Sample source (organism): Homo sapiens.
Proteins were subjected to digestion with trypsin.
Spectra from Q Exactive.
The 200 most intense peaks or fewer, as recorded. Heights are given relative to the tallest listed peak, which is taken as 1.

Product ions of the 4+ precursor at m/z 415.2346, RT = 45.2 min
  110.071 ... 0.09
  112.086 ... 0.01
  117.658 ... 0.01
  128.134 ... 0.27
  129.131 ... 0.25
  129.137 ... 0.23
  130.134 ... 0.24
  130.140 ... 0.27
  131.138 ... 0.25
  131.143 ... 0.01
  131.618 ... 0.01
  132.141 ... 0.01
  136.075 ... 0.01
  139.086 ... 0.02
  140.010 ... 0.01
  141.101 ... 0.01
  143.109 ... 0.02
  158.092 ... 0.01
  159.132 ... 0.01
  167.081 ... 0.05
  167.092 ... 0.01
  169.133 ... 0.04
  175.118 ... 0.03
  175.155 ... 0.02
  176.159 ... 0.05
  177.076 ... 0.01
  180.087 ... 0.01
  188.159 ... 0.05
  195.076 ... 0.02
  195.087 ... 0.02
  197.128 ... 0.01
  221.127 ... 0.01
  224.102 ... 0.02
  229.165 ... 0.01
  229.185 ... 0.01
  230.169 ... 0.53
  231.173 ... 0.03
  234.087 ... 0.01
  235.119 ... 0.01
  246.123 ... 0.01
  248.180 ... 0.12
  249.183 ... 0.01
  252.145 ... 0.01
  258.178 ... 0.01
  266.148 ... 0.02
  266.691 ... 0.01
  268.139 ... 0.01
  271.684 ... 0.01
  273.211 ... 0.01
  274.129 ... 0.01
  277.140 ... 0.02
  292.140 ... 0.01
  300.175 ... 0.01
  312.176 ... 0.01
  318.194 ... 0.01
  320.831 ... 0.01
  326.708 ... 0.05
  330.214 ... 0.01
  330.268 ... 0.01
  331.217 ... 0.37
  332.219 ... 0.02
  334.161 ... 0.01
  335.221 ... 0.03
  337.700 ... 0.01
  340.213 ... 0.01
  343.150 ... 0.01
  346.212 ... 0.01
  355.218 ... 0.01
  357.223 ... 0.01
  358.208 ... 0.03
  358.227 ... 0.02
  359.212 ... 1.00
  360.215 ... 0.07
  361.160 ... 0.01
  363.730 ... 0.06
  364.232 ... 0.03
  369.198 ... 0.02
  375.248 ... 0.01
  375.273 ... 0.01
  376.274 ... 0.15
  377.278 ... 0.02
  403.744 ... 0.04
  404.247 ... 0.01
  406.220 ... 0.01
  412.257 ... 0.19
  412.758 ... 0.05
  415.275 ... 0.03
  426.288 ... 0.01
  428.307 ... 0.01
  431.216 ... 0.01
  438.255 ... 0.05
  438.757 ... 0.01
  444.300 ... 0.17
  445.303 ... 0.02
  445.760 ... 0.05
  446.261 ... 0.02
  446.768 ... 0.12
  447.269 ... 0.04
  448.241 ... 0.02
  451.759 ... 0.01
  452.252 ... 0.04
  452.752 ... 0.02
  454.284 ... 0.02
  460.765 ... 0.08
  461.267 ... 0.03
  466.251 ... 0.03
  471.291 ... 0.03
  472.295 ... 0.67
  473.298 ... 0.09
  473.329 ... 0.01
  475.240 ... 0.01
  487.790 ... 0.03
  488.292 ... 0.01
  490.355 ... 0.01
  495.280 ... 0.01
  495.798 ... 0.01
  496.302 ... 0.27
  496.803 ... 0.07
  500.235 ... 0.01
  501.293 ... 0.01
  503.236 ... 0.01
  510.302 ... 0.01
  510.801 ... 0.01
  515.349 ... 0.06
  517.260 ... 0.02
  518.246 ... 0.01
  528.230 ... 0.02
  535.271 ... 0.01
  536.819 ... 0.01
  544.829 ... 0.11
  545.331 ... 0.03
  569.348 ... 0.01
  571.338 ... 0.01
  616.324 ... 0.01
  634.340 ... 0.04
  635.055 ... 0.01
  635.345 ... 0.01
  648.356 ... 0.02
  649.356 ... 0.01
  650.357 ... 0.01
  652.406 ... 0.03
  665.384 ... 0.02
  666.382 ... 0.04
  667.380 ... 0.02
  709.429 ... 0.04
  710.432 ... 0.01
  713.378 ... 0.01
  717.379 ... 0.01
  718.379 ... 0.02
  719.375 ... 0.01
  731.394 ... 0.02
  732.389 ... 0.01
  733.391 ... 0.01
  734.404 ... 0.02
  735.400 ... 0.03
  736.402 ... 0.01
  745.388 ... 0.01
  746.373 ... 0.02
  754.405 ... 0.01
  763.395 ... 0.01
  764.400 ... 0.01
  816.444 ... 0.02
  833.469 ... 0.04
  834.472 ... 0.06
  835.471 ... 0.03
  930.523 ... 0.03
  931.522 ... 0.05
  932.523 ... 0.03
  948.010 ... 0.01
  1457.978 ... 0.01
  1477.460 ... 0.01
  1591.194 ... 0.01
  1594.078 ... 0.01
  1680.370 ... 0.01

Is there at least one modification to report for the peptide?
Yes, record a TMT 6/10/11-plex tag on the N-terminus, phosphorylation on S5 and a TMT 6/10/11-plex tag on K10.

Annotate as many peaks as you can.
m/z 376.27: y_1
m/z 266.69: y_2(2+)
m/z 335.22: y_3(2+)
m/z 363.73: y_4(2+)
m/z 412.26: y_5(2+)
m/z 359.21: b_1
m/z 472.30: b_2
m/z 569.35: b_3
m/z 515.35: y_2-17
m/z 258.18: y_2-17(2+)
m/z 652.41: y_3-17
m/z 326.71: y_3-17(2+)
m/z 709.43: y_4-17
m/z 355.22: y_4-17(2+)
m/z 403.74: y_5-17(2+)
m/z 446.77: y_6-98(2+)
m/z 496.30: y_7-98(2+)
m/z 544.83: y_8-98(2+)
m/z 454.28: b_2-18
m/z 331.22: a_1
m/z 444.30: a_2
m/z 167.09: GH-28 internal
m/z 169.13: PV-28 internal
m/z 195.09: GH internal
m/z 197.13: PV internal
m/z 292.14: PGH internal
m/z 448.24: PGHR internal
m/z 110.07: immonium H
m/z 112.09: immonium R-17
m/z 230.17: tag ion
m/z 128.13: reporter
m/z 129.13: reporter
m/z 129.14: reporter
m/z 130.13: reporter
m/z 130.14: reporter
m/z 131.14: reporter
m/z 131.14: reporter
m/z 132.14: reporter+i
m/z 231.17: tag ion+i
m/z 332.22: a_1+i
m/z 360.22: b_1+i
m/z 364.23: y_4(2+)+i
m/z 377.28: y_1+i
m/z 404.25: y_5-17(2+)+i
m/z 412.76: y_5(2+)+i
m/z 445.30: a_2+i
m/z 447.27: y_6-98(2+)+i
m/z 473.30: b_2+i
m/z 496.80: y_7-98(2+)+i
m/z 545.33: y_8-98(2+)+i
m/z 710.43: y_4-17+i

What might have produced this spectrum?
1. [TMT6plex]-ELPVS[Phospho]PGHRK[TMT6plex] (confidence 99%)

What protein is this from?
Nuclear factor erythroid 2-related factor 2 (NFE2L2, Q16236), residues 429 to 438.